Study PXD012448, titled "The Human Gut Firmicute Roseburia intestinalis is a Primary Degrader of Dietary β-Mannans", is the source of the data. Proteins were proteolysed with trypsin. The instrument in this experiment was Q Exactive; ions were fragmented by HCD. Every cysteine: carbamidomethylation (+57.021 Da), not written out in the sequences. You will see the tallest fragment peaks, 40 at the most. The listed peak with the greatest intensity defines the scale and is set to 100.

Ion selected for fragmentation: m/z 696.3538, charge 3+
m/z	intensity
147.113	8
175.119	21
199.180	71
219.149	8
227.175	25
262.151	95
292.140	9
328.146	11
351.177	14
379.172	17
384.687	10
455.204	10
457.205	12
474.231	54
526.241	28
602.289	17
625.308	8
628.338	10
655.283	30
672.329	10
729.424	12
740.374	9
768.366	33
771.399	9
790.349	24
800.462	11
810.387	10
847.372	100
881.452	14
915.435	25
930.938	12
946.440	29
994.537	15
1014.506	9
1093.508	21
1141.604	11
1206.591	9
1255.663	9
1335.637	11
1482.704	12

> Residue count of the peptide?
19 residues.

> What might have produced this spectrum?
{"ILPSGHFEIFVGGMQPDSR": "99%"}

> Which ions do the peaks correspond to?
175.119 y1, 262.151 y2, 474.231 y4, 602.289 y5, 790.349 y7, 847.372 y8, 946.440 y9, 1093.508 y10, 1206.591 y11, 1335.637 y12, 1482.704 y13, 810.387 y14++, 930.938 y17++, 227.175 b2, 881.452 b8, 994.537 b9, 1141.604 b10, 457.205 y4-NH3, 199.180 a2, 379.172 PSGH internal, 526.241 PSGHF internal, 655.283 PSGHFE internal